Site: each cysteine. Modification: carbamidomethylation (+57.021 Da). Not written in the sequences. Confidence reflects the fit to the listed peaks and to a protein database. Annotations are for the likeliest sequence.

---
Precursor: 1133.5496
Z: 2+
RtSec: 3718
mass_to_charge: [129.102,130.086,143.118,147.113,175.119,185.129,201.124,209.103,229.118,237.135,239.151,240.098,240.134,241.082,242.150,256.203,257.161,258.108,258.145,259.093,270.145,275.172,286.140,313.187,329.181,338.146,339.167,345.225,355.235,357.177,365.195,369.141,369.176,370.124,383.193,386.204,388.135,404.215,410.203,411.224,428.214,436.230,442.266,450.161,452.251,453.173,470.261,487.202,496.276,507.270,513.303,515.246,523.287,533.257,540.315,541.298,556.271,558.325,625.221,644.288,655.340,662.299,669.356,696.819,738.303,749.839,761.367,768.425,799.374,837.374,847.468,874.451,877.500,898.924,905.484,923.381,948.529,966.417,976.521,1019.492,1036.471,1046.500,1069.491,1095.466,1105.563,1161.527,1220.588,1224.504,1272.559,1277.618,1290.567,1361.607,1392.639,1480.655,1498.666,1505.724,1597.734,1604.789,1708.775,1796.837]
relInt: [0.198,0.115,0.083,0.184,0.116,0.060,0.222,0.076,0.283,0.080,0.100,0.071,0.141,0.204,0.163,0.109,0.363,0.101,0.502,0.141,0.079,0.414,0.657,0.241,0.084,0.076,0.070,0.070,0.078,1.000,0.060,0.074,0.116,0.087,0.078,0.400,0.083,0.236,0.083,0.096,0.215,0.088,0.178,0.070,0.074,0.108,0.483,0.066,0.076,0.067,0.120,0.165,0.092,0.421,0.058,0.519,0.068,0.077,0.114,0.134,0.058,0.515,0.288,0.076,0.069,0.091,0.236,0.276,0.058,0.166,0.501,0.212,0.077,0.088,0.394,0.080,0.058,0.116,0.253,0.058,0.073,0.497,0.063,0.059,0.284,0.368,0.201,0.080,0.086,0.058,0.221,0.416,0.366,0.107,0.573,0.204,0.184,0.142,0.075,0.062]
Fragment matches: y1-H2O (129.102) | y1-NH3 (130.086) | y1 (147.113) | internal-AL (185.129) | a2 (201.124) | internal-HA (209.103) | b2 (229.118) | internal-VH (237.135) | internal-EQ-H2O (240.098) | internal-EE-H2O (241.082) | internal-LGA (242.150) | y2-H2O (257.161) | internal-EQ (258.108) | a3 (258.145) | internal-EE (259.093) | y2 (275.172) | b3 (286.140) | internal-LAQ (313.187) | a4 (329.181) | internal-HAE (338.146) | b4-H2O (339.167) | internal-LGAL (355.235) | b4 (357.177) | internal-QVH (365.195) | internal-EEE-H2O (370.124) | y3-H2O (386.204) | internal-EEE (388.135) | y3 (404.215) | internal-AQVH (436.230) | a5 (442.266) | b5-H2O (452.251) | internal-HAEN[Deamidated] (453.173) | b5 (470.261) | internal-VEEE (487.202) | a6 (513.303) | y4-H2O (515.246) | b6-H2O (523.287) | y4 (533.257) | b6 (541.298) | y5-H2O (644.288) | y5 (662.299) | b7 (669.356) | b14 2+ (696.819) | y13 2+ (749.839) | y6 (761.367) | b8 (768.425) | y14 2+ (799.374) | y7 (874.451) | y16 2+ (898.924) | b9 (905.484) | a10 (948.529) | b10 (976.521) | y19 2+ (1019.492) | y9 (1046.500) | b11 (1105.563) | y10 (1161.527) | b12 (1220.588) | y11-H2O (1272.559) | b13 (1277.618) | y11 (1290.567) | y12 (1361.607) | b14 (1392.639) | y13-H2O (1480.655) | y13 (1498.666) | b15 (1505.724) | y14 (1597.734) | b16 (1604.789) | y15-NH3 (1708.775) | y16 (1796.837)
Sequence: DLGALAQVHAEN[Deamidated]GDIVEEEQK
Estimated confidence: 99%
Other possibilities: none found
Precursor error: +3.8 ppm
Matched intensity: 82%
Bonds covered: 19 of 20
Protein: Dihydropyrimidinase-related protein 4 (DPYSL4, O14531)
Location: 190-210
Protein's organism: Homo sapiens
Neutral mass: 2265.085 Da
Residues whose order the peaks leave open: D1-L2

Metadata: organism=Homo sapiens. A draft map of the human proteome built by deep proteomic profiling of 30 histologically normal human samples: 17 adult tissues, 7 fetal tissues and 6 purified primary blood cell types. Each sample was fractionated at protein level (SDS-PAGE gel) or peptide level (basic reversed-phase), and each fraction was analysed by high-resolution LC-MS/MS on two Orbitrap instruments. Experimental condition: clinical group: histologically normal; time: fetal; material: brain; extract: basic reversed-phase peptide fractionation; method: basic reversed-phase fractionation, LTQ Orbitrap Elite; fraction: 12. Proteins were subjected to digestion with trypsin. Fragmentation mode: HCD.